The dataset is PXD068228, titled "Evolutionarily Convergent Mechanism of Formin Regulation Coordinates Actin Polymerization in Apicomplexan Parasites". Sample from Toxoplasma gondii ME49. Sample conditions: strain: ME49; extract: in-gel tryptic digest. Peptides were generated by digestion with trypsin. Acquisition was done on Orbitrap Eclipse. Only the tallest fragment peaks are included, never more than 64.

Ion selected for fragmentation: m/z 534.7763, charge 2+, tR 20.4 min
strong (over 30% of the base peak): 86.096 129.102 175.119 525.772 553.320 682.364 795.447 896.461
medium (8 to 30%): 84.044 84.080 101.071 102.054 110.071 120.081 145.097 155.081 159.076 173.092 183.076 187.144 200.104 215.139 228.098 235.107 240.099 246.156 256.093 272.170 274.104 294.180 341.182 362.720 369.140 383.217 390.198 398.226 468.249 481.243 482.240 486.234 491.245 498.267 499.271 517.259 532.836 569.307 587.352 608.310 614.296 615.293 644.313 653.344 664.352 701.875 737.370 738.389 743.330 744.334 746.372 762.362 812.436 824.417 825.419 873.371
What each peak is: y1+ +R (175.119), y2+ +A (246.156), y3+ +H (383.217), y5+ +GL (553.320), y6+ +E (682.364), y7+ +I (795.447), y7++ (398.226), b3+ +DGT (274.104), y6-H2O+ (664.352), b3-H2O+ (256.093), prec-H2O++ (525.772), imm(E-H2O) (84.044), imm(L/I) (86.096), imm(E) (102.054), imm(H) (110.071)
Suggested sequence: DGTIEGLHAR, 99%
PTMs: none
Formula: C44H73N15O16
Theoretical neutral mass: 1067.5360 Da
Precursor error: +1.9 ppm
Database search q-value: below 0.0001
Protein: Uncharacterized protein (TGME49_258458, S8F116)
Protein positions: 92-101
Taxon: Toxoplasma gondii
Neutral mass: 1067.538 Da